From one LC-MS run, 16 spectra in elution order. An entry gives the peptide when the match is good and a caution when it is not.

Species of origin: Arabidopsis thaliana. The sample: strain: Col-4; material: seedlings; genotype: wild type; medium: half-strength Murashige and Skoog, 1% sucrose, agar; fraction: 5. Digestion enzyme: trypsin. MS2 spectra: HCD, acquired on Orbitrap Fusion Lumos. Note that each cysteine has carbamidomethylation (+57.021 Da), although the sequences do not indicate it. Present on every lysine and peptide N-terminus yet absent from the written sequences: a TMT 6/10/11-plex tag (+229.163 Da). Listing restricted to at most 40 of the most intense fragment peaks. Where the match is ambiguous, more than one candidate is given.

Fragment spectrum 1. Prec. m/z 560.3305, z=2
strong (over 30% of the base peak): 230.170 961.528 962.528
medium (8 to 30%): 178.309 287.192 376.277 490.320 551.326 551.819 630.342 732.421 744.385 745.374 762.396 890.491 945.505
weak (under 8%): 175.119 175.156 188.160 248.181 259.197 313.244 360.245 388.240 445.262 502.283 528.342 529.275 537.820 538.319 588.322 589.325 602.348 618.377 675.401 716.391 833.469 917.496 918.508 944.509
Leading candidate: GTGGQNK
Conf.: 99%
Assigned peaks: 230.170 -> whole tag, 259.197 -> a1, 287.192 -> b1, 360.245 -> a2, 376.277 -> y1, 388.240 -> b2, 445.262 -> b3, 490.320 -> y2, 502.283 -> b4, 551.326 -> precursor-H2O(2+), 551.819 -> precursor-NH3(2+), 602.348 -> a5, 618.377 -> y3, 630.342 -> b5, 675.401 -> y4, 716.391 -> a6, 732.421 -> y5, 744.385 -> b6, 833.469 -> y6

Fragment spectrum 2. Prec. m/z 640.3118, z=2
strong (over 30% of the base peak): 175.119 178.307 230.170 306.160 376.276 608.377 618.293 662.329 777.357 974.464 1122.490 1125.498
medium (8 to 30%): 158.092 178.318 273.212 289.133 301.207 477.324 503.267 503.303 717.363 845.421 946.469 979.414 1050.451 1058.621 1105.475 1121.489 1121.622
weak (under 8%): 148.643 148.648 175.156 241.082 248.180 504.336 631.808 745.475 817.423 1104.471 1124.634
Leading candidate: ASDDVQEMR
Conf.: 99%
Assigned peaks: 158.092 -> y1-NH3, 175.119 -> y1, 230.170 -> whole tag, 273.212 -> a1, 289.133 -> y2-NH3, 301.207 -> b1, 306.160 -> y2, 503.267 -> b3, 618.293 -> b4, 662.329 -> y5, 717.363 -> b5, 777.357 -> y6, 817.423 -> a6, 845.421 -> b6, 946.469 -> a7, 974.464 -> b7, 979.414 -> y8

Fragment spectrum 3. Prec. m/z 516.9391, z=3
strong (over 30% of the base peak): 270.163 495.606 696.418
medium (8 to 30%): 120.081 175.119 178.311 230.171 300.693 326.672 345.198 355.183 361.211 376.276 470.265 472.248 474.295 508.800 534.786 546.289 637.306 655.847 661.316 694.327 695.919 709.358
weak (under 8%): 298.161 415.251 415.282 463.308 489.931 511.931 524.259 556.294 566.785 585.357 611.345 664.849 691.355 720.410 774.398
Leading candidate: RQNM[Oxidation]LDEIER
Conf.: 90%
Assigned peaks: 175.119 -> y1, 230.171 -> whole tag, 495.606 -> precursor-CH4SO(3+), 546.289 -> y4, 566.785 -> b7(2+), 611.345 -> b3-NH3, 661.316 -> y5, 774.398 -> y6

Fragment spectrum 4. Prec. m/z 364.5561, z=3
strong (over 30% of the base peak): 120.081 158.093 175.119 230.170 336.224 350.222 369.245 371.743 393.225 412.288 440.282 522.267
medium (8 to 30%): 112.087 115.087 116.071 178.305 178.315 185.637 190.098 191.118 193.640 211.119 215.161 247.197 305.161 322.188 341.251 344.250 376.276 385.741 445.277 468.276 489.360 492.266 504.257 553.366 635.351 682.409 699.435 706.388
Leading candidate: RALEAFR
Conf.: 99%
Assigned peaks: 112.087 -> imm(R-NH3), 120.081 -> imm(F), 158.093 -> y1-NH3, 175.119 -> y1, 193.640 -> b1(2+), 230.170 -> whole tag, 305.161 -> y2-NH3, 322.188 -> y2, 350.222 -> b4(2+), 385.741 -> b5(2+), 393.225 -> y3, 440.282 -> b2-NH3, 504.257 -> y4-H2O, 522.267 -> y4, 553.366 -> b3-NH3, 635.351 -> y5, 682.409 -> b4-NH3, 699.435 -> b4, 706.388 -> y6

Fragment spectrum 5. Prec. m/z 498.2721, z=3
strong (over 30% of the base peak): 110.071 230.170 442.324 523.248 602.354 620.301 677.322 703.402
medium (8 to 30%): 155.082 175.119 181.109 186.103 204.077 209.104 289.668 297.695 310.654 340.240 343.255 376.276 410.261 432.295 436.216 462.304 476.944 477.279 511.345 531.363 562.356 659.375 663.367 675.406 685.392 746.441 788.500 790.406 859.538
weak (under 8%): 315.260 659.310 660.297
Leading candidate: IVCTIGPSSSSR
Conf.: 99%
Assigned peaks: 155.082 -> internal GP, 175.119 -> y1, 230.170 -> whole tag, 310.654 -> y6(2+), 315.260 -> a1, 343.255 -> b1, 436.216 -> y4, 442.324 -> b2, 523.248 -> y5, 602.354 -> b3, 620.301 -> y6, 659.310 -> y7-H2O, 660.297 -> y7-NH3, 675.406 -> a4, 677.322 -> y7, 685.392 -> b4-H2O, 703.402 -> b4, 790.406 -> y8

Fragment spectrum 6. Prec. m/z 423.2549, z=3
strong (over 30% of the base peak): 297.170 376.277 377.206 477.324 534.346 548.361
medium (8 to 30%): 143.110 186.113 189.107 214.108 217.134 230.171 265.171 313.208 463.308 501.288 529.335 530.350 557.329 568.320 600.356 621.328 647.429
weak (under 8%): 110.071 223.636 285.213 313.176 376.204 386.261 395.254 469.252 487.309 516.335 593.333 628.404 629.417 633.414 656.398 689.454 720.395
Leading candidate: M[Oxidation]PFVATK
Conf.: 99%
Assigned peaks: 230.171 -> whole tag, 376.277 -> y1, 377.206 -> b1, 477.324 -> y2, 530.350 -> y3-H2O, 548.361 -> y3, 557.329 -> b3-CH4SO, 593.333 -> a3, 621.328 -> b3, 629.417 -> y4-H2O, 647.429 -> y4, 656.398 -> b4-CH4SO, 720.395 -> b4

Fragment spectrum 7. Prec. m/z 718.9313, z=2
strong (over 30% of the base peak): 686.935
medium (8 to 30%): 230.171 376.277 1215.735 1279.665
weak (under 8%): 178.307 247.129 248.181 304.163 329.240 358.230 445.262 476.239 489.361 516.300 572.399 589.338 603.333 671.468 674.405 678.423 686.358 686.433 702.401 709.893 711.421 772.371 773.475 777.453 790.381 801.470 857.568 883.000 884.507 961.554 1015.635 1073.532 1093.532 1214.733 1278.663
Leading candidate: QSASVVM[Oxidation]IK
Conf.: 99%
Assigned peaks: 230.171 -> whole tag, 358.230 -> b1, 376.277 -> y1, 445.262 -> b2, 489.361 -> y2, 516.300 -> b3, 572.399 -> y3-CH4SO, 603.333 -> b4, 671.468 -> y4-CH4SO, 674.405 -> a5, 686.935 -> precursor-CH4SO(2+), 702.401 -> b5, 773.475 -> a6, 801.470 -> b6, 857.568 -> y6-CH4SO, 884.507 -> b7-CH4SO, 1015.635 -> y8-CH4SO

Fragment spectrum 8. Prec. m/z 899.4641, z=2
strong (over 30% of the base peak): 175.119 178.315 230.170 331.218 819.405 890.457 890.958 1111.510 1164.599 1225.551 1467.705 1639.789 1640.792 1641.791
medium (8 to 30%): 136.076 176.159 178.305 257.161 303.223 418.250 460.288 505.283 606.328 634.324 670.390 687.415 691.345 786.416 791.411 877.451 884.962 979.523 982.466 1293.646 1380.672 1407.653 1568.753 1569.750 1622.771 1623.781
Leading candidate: TSSEGQYENISVVR
Conf.: 99%
Assigned peaks: 136.076 -> imm(Y), 175.119 -> y1, 230.170 -> whole tag, 257.161 -> y2-NH3, 303.223 -> a1, 331.218 -> b1, 418.250 -> b2, 460.288 -> y4, 505.283 -> b3, 606.328 -> a4, 634.324 -> b4, 670.390 -> y6-NH3, 687.415 -> y6, 691.345 -> b5, 791.411 -> a6, 819.405 -> b6, 890.457 -> precursor-H2O(2+), 890.958 -> precursor-H2O(2+) M+1, 979.523 -> y8, 982.466 -> b7, 1111.510 -> b8, 1164.599 -> y10, 1225.551 -> b9, 1293.646 -> y11, 1380.672 -> y12, 1407.653 -> b11-H2O, 1467.705 -> y13

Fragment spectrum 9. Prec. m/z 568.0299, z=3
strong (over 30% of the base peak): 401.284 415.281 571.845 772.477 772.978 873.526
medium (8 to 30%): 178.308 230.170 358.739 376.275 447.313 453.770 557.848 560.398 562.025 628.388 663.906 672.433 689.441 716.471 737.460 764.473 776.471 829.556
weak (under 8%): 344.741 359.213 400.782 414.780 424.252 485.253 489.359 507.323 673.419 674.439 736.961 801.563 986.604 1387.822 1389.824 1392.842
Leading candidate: EKIPSEIAK
Conf.: 99%
Assigned peaks: 230.170 -> whole tag, 358.739 -> b2(2+), 359.213 -> b1, 376.275 -> y1, 415.281 -> b3(2+), 447.313 -> y2, 507.323 -> b5(2+), 560.398 -> y3, 562.025 -> precursor-H2O(3+), 571.845 -> b6(2+), 628.388 -> b7(2+), 663.906 -> b8(2+), 672.433 -> y8(2+), 689.441 -> y4, 716.471 -> b2, 776.471 -> y5, 801.563 -> a3, 829.556 -> b3, 873.526 -> y6, 986.604 -> y7

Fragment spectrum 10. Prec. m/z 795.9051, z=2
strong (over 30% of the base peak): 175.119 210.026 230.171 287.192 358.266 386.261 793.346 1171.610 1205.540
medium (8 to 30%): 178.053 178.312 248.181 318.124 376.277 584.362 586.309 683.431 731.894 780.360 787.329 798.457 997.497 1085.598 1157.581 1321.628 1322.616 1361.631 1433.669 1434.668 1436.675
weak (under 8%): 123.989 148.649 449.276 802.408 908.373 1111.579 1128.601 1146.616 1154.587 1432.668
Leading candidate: GVPTVDMNNVCR
Conf.: 99%
Assigned peaks: 175.119 -> y1, 230.171 -> whole tag, 287.192 -> b1, 318.124 -> y2-NH3, 358.266 -> a2, 386.261 -> b2, 584.362 -> b4, 683.431 -> b5, 793.346 -> y6, 798.457 -> b6, 908.373 -> y7, 1157.581 -> b9, 1205.540 -> y10

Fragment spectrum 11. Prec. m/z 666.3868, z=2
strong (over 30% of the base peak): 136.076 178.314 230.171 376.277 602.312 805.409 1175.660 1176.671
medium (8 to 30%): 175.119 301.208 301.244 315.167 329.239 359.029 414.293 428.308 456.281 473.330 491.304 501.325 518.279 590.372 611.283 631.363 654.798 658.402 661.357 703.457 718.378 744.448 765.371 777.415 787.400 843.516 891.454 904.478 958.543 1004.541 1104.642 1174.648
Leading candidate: VIAFSQQGPR
Conf.: 60%
Assigned peaks: 175.119 -> y1, 230.171 -> whole tag, 301.244 -> a1, 329.239 -> b1

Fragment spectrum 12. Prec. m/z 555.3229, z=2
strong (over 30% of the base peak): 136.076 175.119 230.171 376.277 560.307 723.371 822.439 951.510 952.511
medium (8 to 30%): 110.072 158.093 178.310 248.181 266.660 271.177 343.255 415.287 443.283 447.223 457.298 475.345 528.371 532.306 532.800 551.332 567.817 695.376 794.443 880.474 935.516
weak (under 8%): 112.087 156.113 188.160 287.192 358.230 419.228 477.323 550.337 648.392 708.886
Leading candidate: GCIYVLR
Conf.: 99%
Assigned peaks: 112.087 -> imm(R-NH3), 136.076 -> imm(Y), 158.093 -> y1-NH3, 175.119 -> y1, 230.171 -> whole tag, 271.177 -> y2-NH3, 287.192 -> b1, 419.228 -> a2, 447.223 -> b2, 550.337 -> y4, 560.307 -> b3, 695.376 -> a4, 723.371 -> b4, 794.443 -> a5, 822.439 -> b5, 935.516 -> b6

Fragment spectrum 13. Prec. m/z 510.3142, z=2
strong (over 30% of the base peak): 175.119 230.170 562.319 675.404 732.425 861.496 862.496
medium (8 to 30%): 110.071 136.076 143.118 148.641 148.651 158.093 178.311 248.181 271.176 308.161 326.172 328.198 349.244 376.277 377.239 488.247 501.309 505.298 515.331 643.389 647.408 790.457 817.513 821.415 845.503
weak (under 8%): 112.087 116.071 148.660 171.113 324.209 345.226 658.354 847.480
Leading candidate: FQGIGIR
Conf.: 99%
Assigned peaks: 112.087 -> imm(R-NH3), 143.118 -> internal GI-CO, 158.093 -> y1-NH3, 171.113 -> internal GI, 175.119 -> y1, 230.170 -> whole tag, 271.176 -> y2-NH3, 328.198 -> y3-NH3, 345.226 -> y3, 349.244 -> a1, 377.239 -> b1, 501.309 -> precursor-H2O(2+), 505.298 -> b2, 515.331 -> y5, 562.319 -> b3, 643.389 -> y6, 647.408 -> a4, 675.404 -> b4, 732.425 -> b5, 817.513 -> a6, 845.503 -> b6

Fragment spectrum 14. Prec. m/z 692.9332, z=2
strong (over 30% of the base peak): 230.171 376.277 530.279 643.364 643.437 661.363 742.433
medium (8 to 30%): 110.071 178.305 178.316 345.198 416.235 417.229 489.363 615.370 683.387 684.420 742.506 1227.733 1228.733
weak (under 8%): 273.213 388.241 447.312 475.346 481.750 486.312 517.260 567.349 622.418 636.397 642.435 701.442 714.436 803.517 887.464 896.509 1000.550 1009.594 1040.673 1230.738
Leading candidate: DANIVPGIK
Conf.: 99%
Assigned peaks: 230.171 -> whole tag, 345.198 -> b1, 376.277 -> y1, 388.241 -> a2, 416.235 -> b2, 489.363 -> y2, 530.279 -> b3, 615.370 -> a4, 643.364 -> b4, 643.437 -> y4, 684.420 -> precursor-NH3(2+), 714.436 -> a5, 742.433 -> b5, 742.506 -> y5, 896.509 -> b7, 1009.594 -> b8, 1040.673 -> y8

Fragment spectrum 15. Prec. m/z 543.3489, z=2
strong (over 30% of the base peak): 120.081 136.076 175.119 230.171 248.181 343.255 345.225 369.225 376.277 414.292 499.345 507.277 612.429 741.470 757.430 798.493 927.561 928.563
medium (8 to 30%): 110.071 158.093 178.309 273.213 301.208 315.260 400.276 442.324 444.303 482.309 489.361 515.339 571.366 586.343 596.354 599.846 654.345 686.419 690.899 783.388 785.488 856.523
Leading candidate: AVVLEGLR
Conf.: 99%
Assigned peaks: 158.093 -> y1-NH3, 175.119 -> y1, 230.171 -> whole tag, 273.213 -> a1, 301.208 -> b1, 345.225 -> y3, 400.276 -> b2, 499.345 -> b3, 612.429 -> b4, 686.419 -> y6, 741.470 -> b5, 785.488 -> y7, 798.493 -> b6

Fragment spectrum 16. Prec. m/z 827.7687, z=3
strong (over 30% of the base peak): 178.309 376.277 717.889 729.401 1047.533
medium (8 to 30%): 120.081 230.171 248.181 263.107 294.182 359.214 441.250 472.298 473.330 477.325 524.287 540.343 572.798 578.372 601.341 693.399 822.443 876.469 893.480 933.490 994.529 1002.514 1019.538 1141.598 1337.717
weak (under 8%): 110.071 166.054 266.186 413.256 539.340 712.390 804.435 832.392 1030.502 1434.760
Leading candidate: EIEQFGNPPVFTAEDTTK
Conf.: 99%
Assigned peaks: 120.081 -> imm(F), 230.171 -> whole tag, 294.182 -> internal PPV, 359.214 -> b1, 376.277 -> y1, 441.250 -> internal PPVF, 472.298 -> b2, 477.325 -> y2, 578.372 -> y3, 601.341 -> b3, 693.399 -> y4, 717.889 -> y11(2+), 729.401 -> b4, 804.435 -> y5-H2O, 822.443 -> y5, 876.469 -> b5, 893.480 -> y6, 933.490 -> b6, 994.529 -> y7, 1019.538 -> a7, 1030.502 -> b7-NH3, 1047.533 -> b7, 1141.598 -> y8, 1337.717 -> y10, 1434.760 -> y11